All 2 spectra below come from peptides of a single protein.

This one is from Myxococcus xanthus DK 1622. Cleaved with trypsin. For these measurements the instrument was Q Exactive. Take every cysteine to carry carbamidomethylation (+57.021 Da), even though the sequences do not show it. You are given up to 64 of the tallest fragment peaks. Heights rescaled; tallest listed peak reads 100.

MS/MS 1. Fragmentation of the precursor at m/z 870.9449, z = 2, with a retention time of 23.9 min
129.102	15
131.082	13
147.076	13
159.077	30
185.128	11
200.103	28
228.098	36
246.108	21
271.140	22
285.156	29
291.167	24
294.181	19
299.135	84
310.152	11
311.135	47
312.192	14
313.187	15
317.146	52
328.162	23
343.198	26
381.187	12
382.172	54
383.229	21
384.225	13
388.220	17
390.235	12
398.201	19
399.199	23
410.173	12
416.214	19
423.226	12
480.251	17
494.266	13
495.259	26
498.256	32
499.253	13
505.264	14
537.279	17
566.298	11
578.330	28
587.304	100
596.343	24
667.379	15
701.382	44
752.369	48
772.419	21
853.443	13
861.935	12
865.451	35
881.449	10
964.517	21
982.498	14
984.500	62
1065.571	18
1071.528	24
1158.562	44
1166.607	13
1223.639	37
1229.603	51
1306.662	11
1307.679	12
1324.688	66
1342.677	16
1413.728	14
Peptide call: QAQALASSPDAPVDVSGK [99%]
Interpreted peaks: y1-H2O = 129.102, internal-AS-CO = 131.082, internal-AS = 159.077, internal-AL = 185.128, b2 = 200.103, internal-ASS-H2O = 228.098, internal-ASS = 246.108, internal-AQA = 271.140, y3 = 291.167, b3-H2O = 310.152, b3-NH3 = 311.135, internal-QAL = 313.187, b3 = 328.162, internal-ALAS = 343.198, b4-H2O = 381.187, b4-NH3 = 382.172, internal-AQAL = 384.225, y4 = 390.235, b4 = 399.199, b5-NH3 = 495.259, internal-PVDVS = 498.256, y5 = 505.264, b6-NH3 = 566.298, y6-NH3 = 587.304, y7 = 701.382, y8 = 772.419, prec-H2O++ = 861.935, y10 = 984.500, y11 = 1071.528, y12 = 1158.562, y13 = 1229.603, y14-H2O = 1324.688, y14 = 1342.677, y15 = 1413.728

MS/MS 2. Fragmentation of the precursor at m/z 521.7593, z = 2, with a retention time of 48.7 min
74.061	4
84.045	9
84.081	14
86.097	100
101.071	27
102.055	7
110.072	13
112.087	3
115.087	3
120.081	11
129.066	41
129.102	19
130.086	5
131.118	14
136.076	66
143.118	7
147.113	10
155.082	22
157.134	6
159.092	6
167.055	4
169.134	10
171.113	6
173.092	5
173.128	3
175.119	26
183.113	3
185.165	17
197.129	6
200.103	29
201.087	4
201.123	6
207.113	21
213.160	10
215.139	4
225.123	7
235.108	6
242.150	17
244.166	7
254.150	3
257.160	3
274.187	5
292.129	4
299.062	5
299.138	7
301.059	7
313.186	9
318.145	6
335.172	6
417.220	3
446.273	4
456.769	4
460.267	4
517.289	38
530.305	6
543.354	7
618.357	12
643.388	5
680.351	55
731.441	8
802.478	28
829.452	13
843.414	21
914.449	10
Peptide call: GAAYYGWVR [99%]
Interpreted peaks: a2 = 101.071, immonium R-NH3 = 112.087, b2 = 129.066, immonium Y = 136.076, immonium W = 159.092, y1 = 175.119, b3 = 200.103, y2-NH3 = 257.160, y2 = 274.187, y3 = 460.267, y4 = 517.289, y5 = 680.351, y6 = 843.414, y7 = 914.449
Probably mixed in: IVADILAGNR (2+, m/z 521.31): b2 = 213.160, y4 = 417.220, y5 = 530.305, y6 = 643.388, y8 = 829.452

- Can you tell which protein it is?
  Heat shock protein 70 family protein (MXAN_5322, Q1D1K1).

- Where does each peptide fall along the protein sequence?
  QAQALASSPDAPVDVSGK (387-404), GAAYYGWVR (459-467).

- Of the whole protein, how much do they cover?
  Coverage = 27/620 residues = 4%.